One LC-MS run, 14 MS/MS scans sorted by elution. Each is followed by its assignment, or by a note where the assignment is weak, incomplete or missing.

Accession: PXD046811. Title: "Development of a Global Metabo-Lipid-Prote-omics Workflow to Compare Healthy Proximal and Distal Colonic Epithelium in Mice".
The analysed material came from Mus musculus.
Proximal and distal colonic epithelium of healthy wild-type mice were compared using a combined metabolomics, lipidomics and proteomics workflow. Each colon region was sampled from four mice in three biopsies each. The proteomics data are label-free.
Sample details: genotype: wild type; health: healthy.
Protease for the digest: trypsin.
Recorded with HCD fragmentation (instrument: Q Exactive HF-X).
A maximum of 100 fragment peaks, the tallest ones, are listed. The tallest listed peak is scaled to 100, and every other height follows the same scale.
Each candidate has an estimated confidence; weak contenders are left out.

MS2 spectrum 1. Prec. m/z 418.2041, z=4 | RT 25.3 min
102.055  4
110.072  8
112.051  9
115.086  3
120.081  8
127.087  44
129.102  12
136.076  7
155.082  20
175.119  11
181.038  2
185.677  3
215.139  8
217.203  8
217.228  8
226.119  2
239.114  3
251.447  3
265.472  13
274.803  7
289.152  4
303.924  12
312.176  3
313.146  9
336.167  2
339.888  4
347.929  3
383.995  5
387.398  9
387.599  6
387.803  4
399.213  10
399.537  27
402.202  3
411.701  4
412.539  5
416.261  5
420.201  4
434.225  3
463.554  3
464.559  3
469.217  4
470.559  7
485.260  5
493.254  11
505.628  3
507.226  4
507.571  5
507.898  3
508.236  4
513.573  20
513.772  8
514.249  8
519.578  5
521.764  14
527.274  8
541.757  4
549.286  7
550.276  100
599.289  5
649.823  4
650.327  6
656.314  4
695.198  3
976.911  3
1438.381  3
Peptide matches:
1. LEETHKEFEQSHR [99%]
Calculated monoisotopic mass: 1668.7856 Da
Bond coverage: 9 of 12
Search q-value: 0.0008
Source protein: GRIP and coiled-coil domain-containing protein 2 (Gcc2, Q8CHG3)
Protein's organism: Mus musculus
Neutral mass: 1668.787 Da
Order not fixed by the main ion series: H5-E7
Fragment assignments: Imm-E (102.055), Imm-H (110.072), Imm-F (120.081), y1 (175.119), a2 (215.139), y2 (312.176), y3 (399.213), y6²⁺ (402.202), b7²⁺ (434.225), y12³⁺ (519.578), y8-H2O²⁺ (521.764), y4 (527.274), y9²⁺ (599.289), y10²⁺ (649.823), y10²⁺ iso1 (650.327), y5 (656.314)

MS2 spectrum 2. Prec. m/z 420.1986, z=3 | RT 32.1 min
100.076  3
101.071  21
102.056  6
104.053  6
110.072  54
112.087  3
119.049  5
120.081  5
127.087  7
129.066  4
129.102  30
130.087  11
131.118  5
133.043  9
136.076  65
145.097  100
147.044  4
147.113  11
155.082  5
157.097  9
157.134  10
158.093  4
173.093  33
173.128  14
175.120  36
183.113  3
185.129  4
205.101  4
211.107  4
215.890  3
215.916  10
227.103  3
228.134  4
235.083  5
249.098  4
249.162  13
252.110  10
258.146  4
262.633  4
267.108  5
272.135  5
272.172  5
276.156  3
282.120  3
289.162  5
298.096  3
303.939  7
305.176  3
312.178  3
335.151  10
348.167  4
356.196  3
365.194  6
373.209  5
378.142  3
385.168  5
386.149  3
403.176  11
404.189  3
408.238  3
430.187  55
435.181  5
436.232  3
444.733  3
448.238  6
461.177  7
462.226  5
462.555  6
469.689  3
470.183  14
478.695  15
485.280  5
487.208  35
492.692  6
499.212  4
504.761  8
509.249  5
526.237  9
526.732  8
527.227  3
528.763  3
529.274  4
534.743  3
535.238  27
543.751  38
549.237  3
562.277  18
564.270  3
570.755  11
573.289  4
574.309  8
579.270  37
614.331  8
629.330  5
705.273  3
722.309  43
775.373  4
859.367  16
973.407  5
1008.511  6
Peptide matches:
1. TALNHC[Carbamidomethyl]NLC[Carbamidomethyl]R [99%]
Calculated monoisotopic mass: 1257.5707 Da
Bond coverage: 9 of 9
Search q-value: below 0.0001
Neutral mass: 1257.574 Da
Order not fixed by the main ion series: none
Fragment assignments: Imm-H (110.072), Imm-R-NH3 (112.087), Imm-C(cam) (133.043), a2 (145.097), b2-H2O (155.082), internal AL-CO (157.134), y1-NH3 (158.093), b2 (173.093), y1 (175.120), internal AL (185.129), internal LN (228.134), internal NH (252.110), internal HC[Carbamidomethyl] (298.096), y2 (335.151), internal LNH (365.194), y6²⁺ (430.187), internal ALNH (436.232), y3 (448.238), y7-NH3²⁺ (478.695), y7²⁺ (487.208), y8-NH3²⁺ (535.238), y8²⁺ (543.751), y4 (562.277), y9-NH3²⁺ (570.755), y9²⁺ (579.270), y5 (722.309), y6 (859.367), y7 (973.407)

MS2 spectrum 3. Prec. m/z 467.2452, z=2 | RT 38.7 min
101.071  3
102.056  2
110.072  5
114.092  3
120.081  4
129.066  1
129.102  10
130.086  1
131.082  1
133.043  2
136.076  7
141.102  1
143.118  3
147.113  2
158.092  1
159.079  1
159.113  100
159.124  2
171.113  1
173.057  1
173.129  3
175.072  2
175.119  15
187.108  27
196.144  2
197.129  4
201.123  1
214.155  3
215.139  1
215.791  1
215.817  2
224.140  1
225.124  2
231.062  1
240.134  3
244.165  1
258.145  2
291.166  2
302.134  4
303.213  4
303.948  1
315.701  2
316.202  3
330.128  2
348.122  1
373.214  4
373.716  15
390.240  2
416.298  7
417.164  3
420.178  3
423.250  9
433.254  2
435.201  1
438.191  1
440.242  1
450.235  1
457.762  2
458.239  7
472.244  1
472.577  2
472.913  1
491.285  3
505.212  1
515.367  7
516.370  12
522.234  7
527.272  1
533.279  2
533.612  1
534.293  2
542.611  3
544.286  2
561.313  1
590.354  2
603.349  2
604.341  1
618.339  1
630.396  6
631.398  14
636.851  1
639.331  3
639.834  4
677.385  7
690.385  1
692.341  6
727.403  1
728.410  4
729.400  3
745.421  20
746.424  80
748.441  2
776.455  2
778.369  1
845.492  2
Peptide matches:
1. QLGLSC[Carbamidomethyl]QK [90%]
Calculated monoisotopic mass: 932.4750 Da
Bond coverage: 4 of 7
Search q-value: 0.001
Source protein: Aminoacylase-1 (Acy1, Q99JW2)
Protein's organism: Mus musculus
Neutral mass: 932.476 Da
Order not fixed by the main ion series: Q1-L2, G3-L4, C6-Q7
Fragment assignments: a1 (101.071), y1-H2O (129.102), y1-NH3 (130.086), Imm-C(cam) (133.043), y1 (147.113), a2 (214.155), b2-H2O (224.140), b2-NH3 (225.124), y2-NH3 (258.145), y3 (435.201), p-H2O²⁺ (458.239), y4-NH3 (505.212), y4 (522.234), y6 (692.341)
Likely interfering peptide: GTVSVTVSGK/2 at m/z 467.76, with y3 (291.166), y5 (491.285), y6 (590.354), y7 (677.385), y8 (776.455)

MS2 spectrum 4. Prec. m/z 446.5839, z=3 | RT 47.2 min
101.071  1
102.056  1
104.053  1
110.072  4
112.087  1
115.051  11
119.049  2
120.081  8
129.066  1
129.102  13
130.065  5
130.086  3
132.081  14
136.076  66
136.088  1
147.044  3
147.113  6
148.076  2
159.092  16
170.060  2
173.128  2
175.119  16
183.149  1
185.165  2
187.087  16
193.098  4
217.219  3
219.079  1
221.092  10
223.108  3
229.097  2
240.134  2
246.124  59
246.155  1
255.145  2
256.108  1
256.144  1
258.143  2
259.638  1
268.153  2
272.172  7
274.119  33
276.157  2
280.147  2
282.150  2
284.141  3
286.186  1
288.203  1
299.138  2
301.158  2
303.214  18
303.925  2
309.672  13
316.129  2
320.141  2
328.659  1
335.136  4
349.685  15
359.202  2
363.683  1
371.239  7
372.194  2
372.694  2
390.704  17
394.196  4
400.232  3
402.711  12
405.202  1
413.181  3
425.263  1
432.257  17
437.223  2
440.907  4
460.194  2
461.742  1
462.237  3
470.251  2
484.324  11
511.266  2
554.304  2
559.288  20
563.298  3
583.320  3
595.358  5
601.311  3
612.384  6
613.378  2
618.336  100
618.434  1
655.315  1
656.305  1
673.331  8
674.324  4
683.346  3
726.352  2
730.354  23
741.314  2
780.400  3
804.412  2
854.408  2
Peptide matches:
1. RKDYYQIVPR [99%]
Calculated monoisotopic mass: 1336.7252 Da
Bond coverage: 7 of 9
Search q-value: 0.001
Source protein: Protein O-glucosyltransferase 1 (Poglut1, Q8BYB9)
Protein's organism: Mus musculus
Neutral mass: 1336.730 Da
Order not fixed by the main ion series: R1-D3
Fragment assignments: Imm-Q (101.071), Imm-R-NH3 (112.087), Imm-Y (136.076), y1 (175.119), y2-NH3 (255.145), y2 (272.172), b4²⁺ (282.150), b5²⁺ (363.683), y3 (371.239), b3 (400.232), p-NH3³⁺ (440.907), y4 (484.324), b4 (563.298), y5-NH3 (595.358), y5 (612.384), b5 (726.352), b6 (854.408)
Likely interfering peptide: YGNPWEK/2 at m/z 447.21, with y1 (147.113), b2 (221.092), y2 (276.157), b3 (335.136), y3 (462.237), y4 (559.288), y5 (673.331), y6 (730.354)

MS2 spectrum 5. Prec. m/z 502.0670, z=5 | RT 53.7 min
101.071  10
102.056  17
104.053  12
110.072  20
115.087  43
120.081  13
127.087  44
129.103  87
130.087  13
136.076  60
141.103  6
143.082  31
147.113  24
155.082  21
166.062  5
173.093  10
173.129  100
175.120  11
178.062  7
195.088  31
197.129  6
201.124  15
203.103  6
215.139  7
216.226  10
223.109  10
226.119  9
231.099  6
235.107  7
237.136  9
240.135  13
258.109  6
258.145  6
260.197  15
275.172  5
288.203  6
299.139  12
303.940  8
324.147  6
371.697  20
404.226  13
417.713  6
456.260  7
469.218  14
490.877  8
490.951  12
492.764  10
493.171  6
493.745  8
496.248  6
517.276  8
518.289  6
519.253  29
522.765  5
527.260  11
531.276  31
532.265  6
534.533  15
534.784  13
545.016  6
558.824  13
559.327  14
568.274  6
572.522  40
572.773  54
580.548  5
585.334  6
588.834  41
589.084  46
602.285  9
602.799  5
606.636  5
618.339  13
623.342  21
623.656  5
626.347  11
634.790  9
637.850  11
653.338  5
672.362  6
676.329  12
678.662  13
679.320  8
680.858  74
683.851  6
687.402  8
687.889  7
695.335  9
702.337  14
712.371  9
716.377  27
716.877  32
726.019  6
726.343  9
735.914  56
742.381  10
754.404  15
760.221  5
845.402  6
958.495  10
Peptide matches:
1. GHPALEDKNVPVYKPQTLDTQR [90%]
Calculated monoisotopic mass: 2505.2976 Da
Bond coverage: 6 of 21
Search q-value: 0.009
Source protein: Choline dehydrogenase, mitochondrial (Chdh, Q8BJ64)
Protein's organism: Mus musculus
Neutral mass: 2505.299 Da
Order not fixed by the main ion series: G1-H2, P3-V10, P11-K14, P15-L18, T20-Q21
Fragment assignments: Imm-Q (101.071), Imm-E (102.056), Imm-H (110.072), Imm-Y (136.076), y1 (175.120), b2 (195.088), y3 (404.226), y4 (519.253), b10-NH3²⁺ (522.765), b10²⁺ (531.276), y8 (958.495)

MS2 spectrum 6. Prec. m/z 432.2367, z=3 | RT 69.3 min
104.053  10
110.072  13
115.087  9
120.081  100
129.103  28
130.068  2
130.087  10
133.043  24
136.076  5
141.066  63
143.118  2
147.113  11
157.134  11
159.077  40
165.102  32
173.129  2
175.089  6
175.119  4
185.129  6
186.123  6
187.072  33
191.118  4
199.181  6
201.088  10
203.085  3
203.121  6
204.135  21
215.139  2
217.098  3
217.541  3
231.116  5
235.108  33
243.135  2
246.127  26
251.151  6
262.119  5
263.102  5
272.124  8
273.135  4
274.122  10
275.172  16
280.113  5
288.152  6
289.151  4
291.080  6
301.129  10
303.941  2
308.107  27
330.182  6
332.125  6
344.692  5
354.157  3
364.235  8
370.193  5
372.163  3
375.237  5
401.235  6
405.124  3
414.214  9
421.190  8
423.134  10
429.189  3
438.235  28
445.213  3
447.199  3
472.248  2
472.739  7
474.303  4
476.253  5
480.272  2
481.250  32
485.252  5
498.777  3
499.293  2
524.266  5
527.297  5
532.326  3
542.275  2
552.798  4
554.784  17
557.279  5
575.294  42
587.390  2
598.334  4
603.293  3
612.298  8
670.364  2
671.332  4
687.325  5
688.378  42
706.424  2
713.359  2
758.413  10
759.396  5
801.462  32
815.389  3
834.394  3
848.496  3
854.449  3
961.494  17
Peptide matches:
1. VSMELVREGFK [25%]
Neutral mass: 1293.688 Da
Fragment assignments: Imm-M (104.053), Imm-F (120.081), y1-H2O (129.103), y1-NH3 (130.087), y1 (147.113), b4 (447.199), b8²⁺ (472.739), y8-H2O²⁺ (480.272), y9²⁺ (554.784), y7 (848.496)

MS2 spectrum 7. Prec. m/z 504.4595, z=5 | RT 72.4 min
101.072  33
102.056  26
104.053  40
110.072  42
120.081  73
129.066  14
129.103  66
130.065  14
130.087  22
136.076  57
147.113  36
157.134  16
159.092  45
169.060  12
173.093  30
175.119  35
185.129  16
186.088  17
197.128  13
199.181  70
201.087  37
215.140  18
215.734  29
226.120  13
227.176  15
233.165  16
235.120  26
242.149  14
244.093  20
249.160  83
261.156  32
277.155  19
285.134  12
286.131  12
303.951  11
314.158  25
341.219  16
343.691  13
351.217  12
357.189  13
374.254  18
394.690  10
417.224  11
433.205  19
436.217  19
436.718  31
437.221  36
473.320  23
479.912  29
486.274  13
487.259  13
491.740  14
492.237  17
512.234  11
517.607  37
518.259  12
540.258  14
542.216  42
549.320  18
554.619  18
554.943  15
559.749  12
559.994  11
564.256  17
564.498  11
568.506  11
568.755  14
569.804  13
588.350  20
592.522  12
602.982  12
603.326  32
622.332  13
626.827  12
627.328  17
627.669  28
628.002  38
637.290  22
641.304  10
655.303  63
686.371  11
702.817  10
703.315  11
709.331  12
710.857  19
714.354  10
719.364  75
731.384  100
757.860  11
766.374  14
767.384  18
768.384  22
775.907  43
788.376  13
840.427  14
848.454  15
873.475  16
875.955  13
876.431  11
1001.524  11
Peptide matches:
1. HPC[Carbamidomethyl]FIIAEIGQNHQGDIDVAKR [99%]
Calculated monoisotopic mass: 2517.2547 Da
Bond coverage: 16 of 21
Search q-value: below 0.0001
Source protein: N-acetylneuraminate-9-phosphate synthase (Nans, Q99J77)
Protein's organism: Mus musculus
Neutral mass: 2517.261 Da
Order not fixed by the main ion series: H1-P2, C3-F4, G10-Q11, G15-D16, A20-K21
Fragment assignments: Imm-Q (101.072), Imm-E (102.056), Imm-H (110.072), Imm-F (120.081), y1 (175.119), b2 (235.120), y6²⁺ (351.217), y3 (374.254), y4 (473.320), y13³⁺ (479.912), y14³⁺ (517.607), b4 (542.216), y10²⁺ (569.804), y5 (588.350), y11²⁺ (626.827), y11²⁺ iso1 (627.328), b5-H2O (637.290), b5 (655.303), y13-NH3²⁺ (710.857), y13²⁺ (719.364), y14-NH3²⁺ (767.384), b6 (768.384), y14²⁺ (775.907), y15²⁺ (840.427), y8 (873.475), y16²⁺ (875.955), y9 (1001.524)

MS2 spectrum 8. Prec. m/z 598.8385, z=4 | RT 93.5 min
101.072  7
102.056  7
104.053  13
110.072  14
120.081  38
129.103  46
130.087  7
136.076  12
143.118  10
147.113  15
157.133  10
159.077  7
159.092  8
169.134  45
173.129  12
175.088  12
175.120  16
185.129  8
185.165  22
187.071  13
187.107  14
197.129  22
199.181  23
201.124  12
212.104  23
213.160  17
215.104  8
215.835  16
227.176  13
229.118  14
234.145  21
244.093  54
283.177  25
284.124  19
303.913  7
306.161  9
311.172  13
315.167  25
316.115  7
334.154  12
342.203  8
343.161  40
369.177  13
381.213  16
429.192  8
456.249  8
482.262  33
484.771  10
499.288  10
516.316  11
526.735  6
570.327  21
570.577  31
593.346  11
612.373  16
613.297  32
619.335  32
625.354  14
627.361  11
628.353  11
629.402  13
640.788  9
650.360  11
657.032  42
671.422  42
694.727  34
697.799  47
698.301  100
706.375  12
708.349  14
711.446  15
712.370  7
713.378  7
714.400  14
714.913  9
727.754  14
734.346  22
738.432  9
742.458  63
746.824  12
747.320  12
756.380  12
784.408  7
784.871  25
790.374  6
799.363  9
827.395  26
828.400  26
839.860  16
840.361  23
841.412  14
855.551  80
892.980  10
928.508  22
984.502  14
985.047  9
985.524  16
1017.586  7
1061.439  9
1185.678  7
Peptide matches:
1. GGPVILADEIKNPAMEKLELVR [99%]
Calculated monoisotopic mass: 2391.3196 Da
Bond coverage: 13 of 21
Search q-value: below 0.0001
Source protein: Arfaptin-1 (Arfip1, G5E8V9)
Protein's organism: Mus musculus
Neutral mass: 2391.325 Da
Order not fixed by the main ion series: D8-I10, P13-A14, M15-K17, E19-V21
Fragment assignments: Imm-E (102.056), Imm-M (104.053), y1 (175.120), b3 (212.104), a4 (283.177), b4 (311.172), y4-NH3 (499.288), y4 (516.316), y20⁴⁺ (570.327), y20⁴⁺ iso1 (570.577), y10²⁺ (593.346), y5-NH3 (612.373), y16³⁺ (619.335), y5 (629.402), y11²⁺ (650.360), y17³⁺ (657.032), y18³⁺ (694.727), y12²⁺ (714.400), y19³⁺ (727.754), y15²⁺ (892.980), y16²⁺ (928.508), y17²⁺ (985.047), y8 (1017.586), y10 (1185.678)
Likely interfering peptide: FWAHEHWGLDDPADVMTFSK/4 at m/z 598.02, with y1 (147.113), y2 (234.145), b2 (334.154), y3 (381.213), y4 (482.262), y6 (712.370), y7 (827.395)

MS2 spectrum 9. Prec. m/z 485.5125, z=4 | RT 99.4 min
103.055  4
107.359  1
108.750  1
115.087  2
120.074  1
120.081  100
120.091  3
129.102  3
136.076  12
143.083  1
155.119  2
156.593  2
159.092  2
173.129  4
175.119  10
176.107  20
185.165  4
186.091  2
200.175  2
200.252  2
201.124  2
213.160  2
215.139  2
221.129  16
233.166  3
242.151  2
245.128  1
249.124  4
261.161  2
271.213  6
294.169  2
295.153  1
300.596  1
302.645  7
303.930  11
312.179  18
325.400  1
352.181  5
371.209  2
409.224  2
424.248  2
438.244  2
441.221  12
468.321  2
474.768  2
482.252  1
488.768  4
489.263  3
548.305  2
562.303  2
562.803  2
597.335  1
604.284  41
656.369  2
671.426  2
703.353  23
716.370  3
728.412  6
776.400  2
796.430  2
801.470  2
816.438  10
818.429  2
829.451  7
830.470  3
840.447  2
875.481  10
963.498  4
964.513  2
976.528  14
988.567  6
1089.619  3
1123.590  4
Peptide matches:
1. FTVDRPFLFLVYEHR [99%]
Calculated monoisotopic mass: 1938.0152 Da
Bond coverage: 10 of 14
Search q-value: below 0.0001
Source protein: Heparin cofactor 2 (Serpind1, P49182)
Protein's organism: Mus musculus
Neutral mass: 1938.021 Da
Order not fixed by the main ion series: F1-T2, D4-P6, F7-L8
Fragment assignments: Imm-F (120.081), Imm-Y (136.076), y2²⁺ (156.593), internal TV-CO (173.129), y1 (175.119), internal LV-CO (185.165), internal TV (201.124), internal LV (213.160), a2 (221.129), internal FL-CO (233.166), internal PF (245.128), b2 (249.124), internal FL (261.161), y2-H2O (294.169), y2-NH3 (295.153), y4²⁺ (302.645), y2 (312.179), y5²⁺ (352.181), y3 (441.221), y7²⁺ (482.252), b8²⁺ (488.768), b9²⁺ (562.303), b9²⁺ iso1 (562.803), y4 (604.284), y5 (703.353), b6 (716.370), y12²⁺ (796.430), y6 (816.438), y7 (963.498), b8 (976.528), b9 (1123.590)

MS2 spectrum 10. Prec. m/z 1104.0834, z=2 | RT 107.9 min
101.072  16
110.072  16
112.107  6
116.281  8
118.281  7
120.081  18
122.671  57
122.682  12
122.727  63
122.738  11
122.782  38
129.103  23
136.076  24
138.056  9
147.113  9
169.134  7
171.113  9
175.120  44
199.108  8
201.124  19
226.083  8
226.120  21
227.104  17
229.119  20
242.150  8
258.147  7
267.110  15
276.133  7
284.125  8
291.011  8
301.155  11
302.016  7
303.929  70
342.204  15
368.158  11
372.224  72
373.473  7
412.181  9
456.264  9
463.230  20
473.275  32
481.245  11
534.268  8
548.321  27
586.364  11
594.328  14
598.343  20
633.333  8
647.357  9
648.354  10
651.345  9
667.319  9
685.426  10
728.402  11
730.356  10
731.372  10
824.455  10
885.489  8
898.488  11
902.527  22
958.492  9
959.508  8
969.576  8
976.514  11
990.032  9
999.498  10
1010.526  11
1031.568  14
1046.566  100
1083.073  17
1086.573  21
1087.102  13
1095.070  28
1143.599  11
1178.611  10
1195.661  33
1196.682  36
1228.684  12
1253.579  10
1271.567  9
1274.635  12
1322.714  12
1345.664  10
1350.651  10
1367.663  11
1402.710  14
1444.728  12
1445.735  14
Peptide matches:
1. DLLFGSIVAMEEPTRPIYR [99%]
Calculated monoisotopic mass: 2206.1456 Da
Bond coverage: 10 of 18
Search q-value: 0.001
Source protein: Chondroitin sulfate proteoglycan 4 (Cspg4, Q8VHY0)
Protein's organism: Mus musculus
Neutral mass: 2206.152 Da
Order not fixed by the main ion series: F4-S6, V8-E11, T14-R15, P16-Y18
Fragment assignments: Imm-F (120.081), Imm-Y (136.076), y1 (175.120), a2 (201.124), b2 (229.119), internal GSI (258.147), b3 (342.204), y4 (548.321), b6 (633.333), b7-H2O (728.402), y12²⁺ (731.372), y7-NH3 (885.489), y7 (902.527), y17²⁺ (990.032), y8 (1031.568), y18²⁺ (1046.566), p-H2O²⁺ (1095.070), y9-NH3 (1143.599), y10-NH3 (1274.635), y11-NH3 (1345.664), b13 (1402.710), y12-NH3 (1444.728), y12-NH3 iso1 (1445.735)

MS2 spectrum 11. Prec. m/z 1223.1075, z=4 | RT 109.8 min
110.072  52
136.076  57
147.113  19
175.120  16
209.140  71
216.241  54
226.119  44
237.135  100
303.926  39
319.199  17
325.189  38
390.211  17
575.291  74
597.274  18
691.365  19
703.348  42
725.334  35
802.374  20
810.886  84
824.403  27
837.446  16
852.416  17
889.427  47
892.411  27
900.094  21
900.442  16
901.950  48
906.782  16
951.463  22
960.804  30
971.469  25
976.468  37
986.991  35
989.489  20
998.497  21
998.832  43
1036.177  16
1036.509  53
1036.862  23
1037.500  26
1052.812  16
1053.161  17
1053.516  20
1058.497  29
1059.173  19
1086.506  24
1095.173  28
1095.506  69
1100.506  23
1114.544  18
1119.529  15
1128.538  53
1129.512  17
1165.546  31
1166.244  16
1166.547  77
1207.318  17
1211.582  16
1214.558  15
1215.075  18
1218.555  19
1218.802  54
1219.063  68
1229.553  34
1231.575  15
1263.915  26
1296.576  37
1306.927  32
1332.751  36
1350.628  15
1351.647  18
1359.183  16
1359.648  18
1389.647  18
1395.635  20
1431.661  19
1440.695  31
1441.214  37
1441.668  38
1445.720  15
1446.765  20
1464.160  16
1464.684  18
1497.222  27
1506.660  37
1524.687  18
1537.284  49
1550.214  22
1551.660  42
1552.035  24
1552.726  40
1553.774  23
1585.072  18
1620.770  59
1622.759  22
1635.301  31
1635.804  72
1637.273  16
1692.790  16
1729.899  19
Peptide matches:
1. KKNEELGQLYQDQEVPKPEYWGGYILYPQVMEFWQGQTNR [90%]
Calculated monoisotopic mass: 4888.3595 Da
Bond coverage: 17 of 39
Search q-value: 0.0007
Source protein: Pyridoxine-5'-phosphate oxidase (Pnpo, Q91XF0)
Protein's organism: Mus musculus
Neutral mass: 4888.401 Da
Order not fixed by the main ion series: K1-E14, P16-K17, P18-G23, P28-Q29, G36-Q37, T38-N39
Fragment assignments: Imm-Y (136.076), y1 (175.120), internal PQV (325.189), y3 (390.211), y5 (575.291), y6 (703.348), y13-NH3²⁺ (802.374), y13²⁺ (810.886), b14²⁺ (852.416), y7 (889.427), y14²⁺ (892.411), b15²⁺ (901.950), b24³⁺ (960.804), b25³⁺ (998.497), b25³⁺ iso1 (998.832), b26³⁺ (1036.177), y8 (1036.509), y9 (1165.546), y10 (1296.576), b23-NH3²⁺ (1350.628), b23²⁺ (1359.183), y11 (1395.635), y23²⁺ (1431.661), b24²⁺ (1440.695), b25²⁺ (1497.222), y12-NH3 (1506.660), b26²⁺ (1553.774), y13 (1620.770), b27²⁺ (1635.301), b27²⁺ iso1 (1635.804)

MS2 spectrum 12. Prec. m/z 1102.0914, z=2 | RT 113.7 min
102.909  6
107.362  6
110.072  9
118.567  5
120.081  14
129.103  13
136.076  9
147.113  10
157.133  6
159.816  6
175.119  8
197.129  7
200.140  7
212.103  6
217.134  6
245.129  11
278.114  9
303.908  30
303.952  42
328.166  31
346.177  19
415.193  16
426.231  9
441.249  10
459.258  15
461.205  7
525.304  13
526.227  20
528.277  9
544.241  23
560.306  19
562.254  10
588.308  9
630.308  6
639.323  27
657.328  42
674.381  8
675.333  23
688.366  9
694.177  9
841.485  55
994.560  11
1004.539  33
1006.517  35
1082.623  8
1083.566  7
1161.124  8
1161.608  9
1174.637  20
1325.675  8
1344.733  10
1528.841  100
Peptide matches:
1. ESPFTLPSGLAVYPAILQDGK [90%]
Calculated monoisotopic mass: 2202.1572 Da
Bond coverage: 9 of 20
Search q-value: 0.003
Source protein: Protein-associating with the carboxyl-terminal domain of ezrin (Scyl3, Q9DBQ7)
Protein's organism: Mus musculus
Neutral mass: 2202.168 Da
Order not fixed by the main ion series: E1-F4, P7-S8, G9-L10, A11-V12, P14-I16, L17-G20
Fragment assignments: Imm-F (120.081), y1-H2O (129.103), Imm-Y (136.076), y1 (147.113), internal PF-CO (217.134), internal PF (245.129), internal PFT-H2O (328.166), internal PFT (346.177), internal PFTL (459.258), b4 (461.205), internal PSGLAV (525.304), b5-H2O (544.241), y5 (560.306), b5 (562.254), b6-H2O (657.328), b6 (675.333), y8 (841.485), y9 (1004.539), y11 (1174.637), y13 (1344.733), y15 (1528.841)

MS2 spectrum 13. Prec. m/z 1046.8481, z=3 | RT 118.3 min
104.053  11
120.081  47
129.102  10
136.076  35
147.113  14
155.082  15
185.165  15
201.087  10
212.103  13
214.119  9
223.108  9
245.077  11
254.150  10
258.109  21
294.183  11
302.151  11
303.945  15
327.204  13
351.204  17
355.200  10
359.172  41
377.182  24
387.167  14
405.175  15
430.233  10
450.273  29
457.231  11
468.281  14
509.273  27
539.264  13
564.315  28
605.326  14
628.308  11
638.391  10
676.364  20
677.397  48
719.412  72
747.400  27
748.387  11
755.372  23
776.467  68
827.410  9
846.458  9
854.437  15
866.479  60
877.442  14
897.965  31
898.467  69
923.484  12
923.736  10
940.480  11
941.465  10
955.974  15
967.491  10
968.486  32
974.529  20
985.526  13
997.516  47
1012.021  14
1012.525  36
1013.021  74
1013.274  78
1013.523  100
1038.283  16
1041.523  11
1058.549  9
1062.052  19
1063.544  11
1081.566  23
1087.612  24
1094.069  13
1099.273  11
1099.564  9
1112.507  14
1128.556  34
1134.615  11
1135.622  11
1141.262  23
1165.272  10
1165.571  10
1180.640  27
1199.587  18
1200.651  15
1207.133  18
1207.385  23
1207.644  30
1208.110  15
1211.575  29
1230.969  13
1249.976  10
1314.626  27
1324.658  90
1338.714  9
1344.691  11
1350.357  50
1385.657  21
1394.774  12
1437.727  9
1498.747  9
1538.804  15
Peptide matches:
1. VIDELSSC[Carbamidomethyl]HAVLSTQLADAMMFPISQFK [99%]
Calculated monoisotopic mass: 3137.5236 Da
Bond coverage: 14 of 27
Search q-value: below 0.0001
Neutral mass: 3137.522 Da
Order not fixed by the main ion series: V1-E4, L5-A10, S13-Q15, D18-A19, P23-I24, S25-Q26
Fragment assignments: Imm-M (104.053), Imm-F (120.081), y1-H2O (129.102), y1 (147.113), a2 (185.165), internal ADA (258.109), y2 (294.183), y6-H2O²⁺ (351.204), internal LSTQ (430.233), b4 (457.231), y4 (509.273), y5-NH3 (605.326), y6 (719.412), y7 (866.479), b16²⁺ (877.442), y17-NH3²⁺ (955.974), y8 (997.516), b10 (1112.507), y9 (1128.556), b11 (1211.575), y11 (1314.626), b12 (1324.658), y12 (1385.657), y13 (1498.747)

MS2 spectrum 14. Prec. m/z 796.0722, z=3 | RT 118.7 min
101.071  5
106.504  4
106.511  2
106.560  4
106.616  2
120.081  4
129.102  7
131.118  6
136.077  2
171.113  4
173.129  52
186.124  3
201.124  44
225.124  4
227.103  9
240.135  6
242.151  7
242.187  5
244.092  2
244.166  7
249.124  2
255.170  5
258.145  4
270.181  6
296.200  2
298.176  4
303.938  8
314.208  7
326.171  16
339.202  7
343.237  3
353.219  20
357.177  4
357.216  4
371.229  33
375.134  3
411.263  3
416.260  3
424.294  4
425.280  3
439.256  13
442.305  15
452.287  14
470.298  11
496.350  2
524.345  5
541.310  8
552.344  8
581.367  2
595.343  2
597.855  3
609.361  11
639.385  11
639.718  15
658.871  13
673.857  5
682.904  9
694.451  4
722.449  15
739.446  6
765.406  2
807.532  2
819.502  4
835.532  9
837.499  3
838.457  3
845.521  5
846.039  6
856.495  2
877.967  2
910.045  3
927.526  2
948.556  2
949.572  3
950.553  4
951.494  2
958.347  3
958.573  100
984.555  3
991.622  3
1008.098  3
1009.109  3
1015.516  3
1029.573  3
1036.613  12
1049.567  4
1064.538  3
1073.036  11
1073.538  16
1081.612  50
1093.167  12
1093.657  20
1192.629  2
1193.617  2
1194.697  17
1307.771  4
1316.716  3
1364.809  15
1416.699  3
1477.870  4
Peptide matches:
1. LQDMQQIISHYEEELIQLR [90%]
Calculated monoisotopic mass: 2385.1998 Da
Bond coverage: 7 of 18
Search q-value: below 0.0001
Source protein: Keratin, type I cytoskeletal 23 (Krt23, Q99PS0)
Protein's organism: Mus musculus
Neutral mass: 2385.195 Da
Order not fixed by the main ion series: L1-Q2, M4-I7, S9-H10, E12-I16, Q17-R19
Fragment assignments: Imm-Q (101.071), Imm-Y (136.077), b2-NH3 (225.124), b2 (242.151), b3 (357.177), y3 (416.260), y12²⁺ (765.406), y16²⁺ (1015.516), y8 (1029.573), y17-NH3²⁺ (1064.538), y17²⁺ (1073.036), y17²⁺ iso1 (1073.538), y9 (1192.629), y11 (1416.699)